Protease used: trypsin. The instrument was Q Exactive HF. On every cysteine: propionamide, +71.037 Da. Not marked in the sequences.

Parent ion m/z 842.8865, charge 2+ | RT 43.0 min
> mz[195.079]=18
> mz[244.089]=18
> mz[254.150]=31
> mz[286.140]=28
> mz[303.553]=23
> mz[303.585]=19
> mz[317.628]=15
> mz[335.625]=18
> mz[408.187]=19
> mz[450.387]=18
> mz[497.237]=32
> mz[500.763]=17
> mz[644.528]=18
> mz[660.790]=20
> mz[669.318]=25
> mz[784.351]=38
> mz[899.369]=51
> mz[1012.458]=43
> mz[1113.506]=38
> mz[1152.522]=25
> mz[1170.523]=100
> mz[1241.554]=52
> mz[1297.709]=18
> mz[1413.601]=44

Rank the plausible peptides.
GTLGDAGTLDDTTYER
Match confidence: 0.99

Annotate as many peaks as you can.
b3-H2O (254.150); internal LGD (286.140); b6-H2O (497.237); y5 (669.318); y6 (784.351); y7 (899.369); y8 (1012.458); y9 (1113.506); y10-H2O (1152.522); y10 (1170.523); y11 (1241.554); y13 (1413.601)

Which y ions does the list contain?
y5, y6, y7, y8, y9, y10, y11 and y13.

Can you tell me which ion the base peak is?
m/z 1170.523 is identified as y10, representing the last 10 residues (GTLDDTTYER), charge 1+.

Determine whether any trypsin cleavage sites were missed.
Zero missed sites.